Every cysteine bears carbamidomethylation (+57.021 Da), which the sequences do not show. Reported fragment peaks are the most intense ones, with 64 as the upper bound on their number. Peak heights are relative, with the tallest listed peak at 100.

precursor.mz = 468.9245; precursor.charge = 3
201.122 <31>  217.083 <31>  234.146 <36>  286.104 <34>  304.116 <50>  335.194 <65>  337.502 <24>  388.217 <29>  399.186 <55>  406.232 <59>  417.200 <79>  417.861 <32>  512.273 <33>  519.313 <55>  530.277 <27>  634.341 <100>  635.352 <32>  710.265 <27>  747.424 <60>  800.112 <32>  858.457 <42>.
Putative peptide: ISDTIQLDIATSK [confident, 99%]
Modifications: none; Chemical formula: C60H105N15O23; Intensity explained: 84%; Bond coverage: 9 of 12; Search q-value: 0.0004; Protein match: 40S ribosomal protein S4 (BV898_12653, A0A1W0WDA2); Location: 156-168; Neutral mass: 1403.752 Da; Order not fixed by the main ion series: I1-S2, D3-T4, S12-K13
Annotation: 234.15 y2; 335.19 y3; 406.23 y4; 519.31 y5; 634.34 y6; 747.42 y7; 201.12 b2; 417.20 b4; 530.28 b5; 388.22 y4-H2O; 858.46 y8-NH3; 399.19 b4-H2O; 512.27 b5-H2O; 217.08 internal DT; 286.10 internal SDT-H2O; 304.12 internal SDT

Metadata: Species listed for the study: Ramazzottius varieornatus and Hypsibius exemplaris. Conditions of this sample: material: storage cells; treatment: starved 48 h. Proteolysis was carried out with trypsin. Instrument: Orbitrap Exploris 480 (fragmentation by HCD).